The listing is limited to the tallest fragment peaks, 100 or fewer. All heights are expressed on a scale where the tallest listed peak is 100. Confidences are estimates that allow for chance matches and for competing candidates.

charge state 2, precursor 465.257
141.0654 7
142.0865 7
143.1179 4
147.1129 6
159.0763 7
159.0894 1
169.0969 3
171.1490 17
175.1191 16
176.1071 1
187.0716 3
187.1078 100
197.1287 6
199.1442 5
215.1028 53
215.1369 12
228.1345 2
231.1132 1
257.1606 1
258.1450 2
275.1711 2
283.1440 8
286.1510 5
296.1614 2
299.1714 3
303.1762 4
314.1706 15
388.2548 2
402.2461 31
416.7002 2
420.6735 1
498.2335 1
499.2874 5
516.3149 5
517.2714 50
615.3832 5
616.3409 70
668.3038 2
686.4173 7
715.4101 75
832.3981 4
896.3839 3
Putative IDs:
1. DVVVDVQR (very strong, 99%)
Modifications: none
Elemental formula: C39H68N12O14
Intensity explained: 80%
Backbone bonds with an ion: 6 of 7
Protein: RNA helicase (ddx-19, Q22308)
Residues: 600-607
Taxon: Caenorhabditis elegans
Observed mass: 928.499 Da
Labelled peaks:
a2: 187.1078
y6: 715.4101
y5: 616.3409
b2: 215.1028
y4: 517.2714
y3: 402.2461
int VV-28: 171.1490
y1: 175.1191
b3: 314.1706
int VV: 199.1442
y2-17: 286.1510
y2: 303.1762
int VQ: 228.1345
b3-18: 296.1614

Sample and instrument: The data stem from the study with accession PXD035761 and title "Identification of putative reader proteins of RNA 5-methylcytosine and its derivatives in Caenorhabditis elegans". The sample was taken from Caenorhabditis elegans. The sample: material: whole worm lysate, RNA bait pulldown; time: gravid adult; medium: NGM plates with E. coli HB101. Protease: trypsin. Instrument | Q Exactive. Fragment peaks have been charge-reduced to 1+ wherever their charge could be determined.